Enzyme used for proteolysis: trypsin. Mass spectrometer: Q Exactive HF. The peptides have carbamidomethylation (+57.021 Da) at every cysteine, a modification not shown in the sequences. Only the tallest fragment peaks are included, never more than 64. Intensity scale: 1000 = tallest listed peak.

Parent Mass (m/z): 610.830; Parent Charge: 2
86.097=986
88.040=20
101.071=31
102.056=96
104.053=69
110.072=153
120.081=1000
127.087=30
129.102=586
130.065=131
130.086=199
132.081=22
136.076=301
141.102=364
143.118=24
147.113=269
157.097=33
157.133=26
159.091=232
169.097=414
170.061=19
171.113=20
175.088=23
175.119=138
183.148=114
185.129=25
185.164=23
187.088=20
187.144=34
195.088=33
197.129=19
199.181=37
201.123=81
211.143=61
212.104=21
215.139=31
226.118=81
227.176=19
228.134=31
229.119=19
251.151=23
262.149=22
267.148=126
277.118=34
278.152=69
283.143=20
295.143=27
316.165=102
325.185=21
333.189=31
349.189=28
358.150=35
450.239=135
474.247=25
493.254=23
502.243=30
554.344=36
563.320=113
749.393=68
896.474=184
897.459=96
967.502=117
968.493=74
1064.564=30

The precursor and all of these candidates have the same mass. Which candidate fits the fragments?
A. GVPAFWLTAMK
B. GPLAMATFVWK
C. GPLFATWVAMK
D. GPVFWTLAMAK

A, GVPAFWLTAMK. b and y ion matches: 11 for A, 2 for B, 3 for C and 3 for D.

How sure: almost certain, 99%
Ions assigned:
120.081  Imm-F
86.097  Imm-L/I
129.102  a2
169.097  int(PA)
141.102  int(PA-CO)
147.113  y1
159.091  Imm-W
130.086  y1-NH3
896.474  y7
450.239  y4
967.502  y8
563.320  y5
316.165  int(PAF)
278.152  y2
104.053  Imm-M
749.393  y6
187.144  int(LT-CO)
157.097  b2
215.139  int(LT)
502.243  int(PAFW)
1064.564  y9
349.189  y3
325.185  b4
197.129  int(VP)